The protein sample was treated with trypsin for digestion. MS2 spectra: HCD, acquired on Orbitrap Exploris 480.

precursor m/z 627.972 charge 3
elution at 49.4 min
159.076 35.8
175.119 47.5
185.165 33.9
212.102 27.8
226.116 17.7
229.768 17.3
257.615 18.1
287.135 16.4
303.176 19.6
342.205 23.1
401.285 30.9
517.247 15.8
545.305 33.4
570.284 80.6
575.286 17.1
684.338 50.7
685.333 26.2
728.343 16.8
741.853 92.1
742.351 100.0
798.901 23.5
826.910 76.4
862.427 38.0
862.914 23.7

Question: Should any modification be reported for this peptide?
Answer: The answer is no.

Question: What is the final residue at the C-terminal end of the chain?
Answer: Arginine [R].

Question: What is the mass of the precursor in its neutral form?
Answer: 1880.894 Da, found by subtracting 1.00728 from the m/z and multiplying the difference by 3.

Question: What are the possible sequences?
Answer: ASAGIDLDHDRADIEAGR (near certain)

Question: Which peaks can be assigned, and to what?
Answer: 159.08 [b2], 175.12 [y1], 212.10 [b3-H2O], 287.14 [b4], 303.18 [y3], 342.21 [internal-IDL], 545.31 [y5], 570.28 [y10++], 575.29 [y16+++], 684.34 [y12++], 741.85 [y13++], 742.35 [y13++ iso1], 826.91 [y15++], 862.43 [y16++]